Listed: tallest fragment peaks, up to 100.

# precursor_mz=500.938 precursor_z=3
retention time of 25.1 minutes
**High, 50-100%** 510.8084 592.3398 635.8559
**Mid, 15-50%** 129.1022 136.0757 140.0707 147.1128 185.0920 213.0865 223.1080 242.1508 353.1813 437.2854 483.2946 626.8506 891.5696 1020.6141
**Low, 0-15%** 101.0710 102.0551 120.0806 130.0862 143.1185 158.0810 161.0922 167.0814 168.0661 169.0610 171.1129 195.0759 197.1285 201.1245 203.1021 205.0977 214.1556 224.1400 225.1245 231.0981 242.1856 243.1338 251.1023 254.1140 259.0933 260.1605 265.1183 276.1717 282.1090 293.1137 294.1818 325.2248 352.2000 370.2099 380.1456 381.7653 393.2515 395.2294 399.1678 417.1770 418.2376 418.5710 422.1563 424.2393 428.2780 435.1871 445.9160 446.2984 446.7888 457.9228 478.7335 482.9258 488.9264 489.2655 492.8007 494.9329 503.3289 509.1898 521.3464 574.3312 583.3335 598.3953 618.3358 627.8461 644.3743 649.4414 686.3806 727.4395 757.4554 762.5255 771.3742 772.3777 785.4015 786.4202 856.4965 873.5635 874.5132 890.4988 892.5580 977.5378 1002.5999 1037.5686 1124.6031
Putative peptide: ETSYEEIKKVFK, near certain
PTMs: none | Elemental formula: C69H109N15O22 | Monoisotopic mass: 1499.7872 Da | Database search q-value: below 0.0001 | From protein: Glyceraldehyde-3-phosphate dehydrogenase (Celly_2598, F0R9S0) | Position in protein: 251-262 | Neutral mass: 1499.792 Da | Stretches of unproven order: none
Marked peaks:
- 147.1128: y1
- 294.1818: y2
- 393.2515: y3
- 197.1285: y3 2+
- 521.3464: y4
- 649.4414: y5
- 325.2248: y5 2+
- 762.5255: y6
- 381.7653: y6 2+
- 891.5696: y7
- 1020.6141: y8
- 510.8084: y8 2+
- 592.3398: y9 2+
- 395.2294: y9 3+
- 635.8559: y10 2+
- 424.2393: y10 3+
- 686.3806: y11 2+
- 457.9228: y11 3+
- 231.0981: b2
- 129.1022: y1-H2O
- 130.0862: y1-NH3
- 276.1717: y2-H2O
- 873.5635: y7-H2O
- 437.2854: y7-H2O 2+
- 1002.5999: y8-H2O
- 583.3335: y9-H2O 2+
- 626.8506: y10-H2O 2+
- 213.0865: b2-H2O
- 102.0551: a1
- 203.1021: a2
- 494.9329: precursor-H2O 3+
- 223.1080: int SY-CO
- 225.1245: int EI-H2O
- 242.1856: int IK
- 243.1338: int EI
- 251.1023: int SY
- 259.0933: int EE
- 265.1183: int YE-CO
- 293.1137: int YE
- 380.1456: int SYE
- 422.1563: int YEE
- 509.1898: int SYEE
- 120.0806: imm. F
- 136.0757: imm. Y

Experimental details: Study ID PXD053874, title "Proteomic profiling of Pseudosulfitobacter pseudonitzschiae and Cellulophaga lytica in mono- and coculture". The study's record names Cellulophaga lytica and Pseudosulfitobacter pseudonitzschiae. Sample details: material: cells from agar colonies; medium: RMAR agar (1.2% agar). The digest was prepared with trypsin. Setup: Orbitrap Exploris 480, HCD.